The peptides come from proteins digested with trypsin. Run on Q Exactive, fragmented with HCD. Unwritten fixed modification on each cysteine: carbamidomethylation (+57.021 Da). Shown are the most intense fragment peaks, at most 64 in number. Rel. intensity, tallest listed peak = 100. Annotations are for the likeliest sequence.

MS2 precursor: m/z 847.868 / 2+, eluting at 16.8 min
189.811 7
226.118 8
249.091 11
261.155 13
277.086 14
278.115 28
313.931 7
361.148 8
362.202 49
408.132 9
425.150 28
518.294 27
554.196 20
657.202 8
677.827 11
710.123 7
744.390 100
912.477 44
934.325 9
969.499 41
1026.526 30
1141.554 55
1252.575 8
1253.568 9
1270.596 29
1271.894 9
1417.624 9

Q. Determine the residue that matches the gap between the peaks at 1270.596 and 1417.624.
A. Subtraction gives 147.028, which matches the residue mass of methionine (M) with oxidation (147.035).

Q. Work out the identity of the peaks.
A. 261.155: y2 +NK, 362.202: y3 +T, 518.294: y5 +GV, 744.390: y7 +PE, 912.477: y9 +PA, 969.499: y10 +G, 1026.526: y11 +G, 1141.554: y12 +N[+0.9840], 1270.596: y13 +E, 1417.624: y14 +M[+15.9949], 278.115: b2 +YN, 425.150: b3 +M[+15.9949], 554.196: b4 +E, 1252.575: y13-H2O, 1253.568: y13-NH3, 934.325: b9-NH3, 226.118: internal GPA, 249.091: internal M[+15.9949]E-CO, 277.086: internal M[+15.9949]E

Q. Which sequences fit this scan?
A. YNM[+15.9949]EN[+0.9840]GGPAPEGVTNK [99%]

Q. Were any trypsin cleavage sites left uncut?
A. Missed cleavages: none.

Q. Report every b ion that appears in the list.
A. b2, b3 and b4.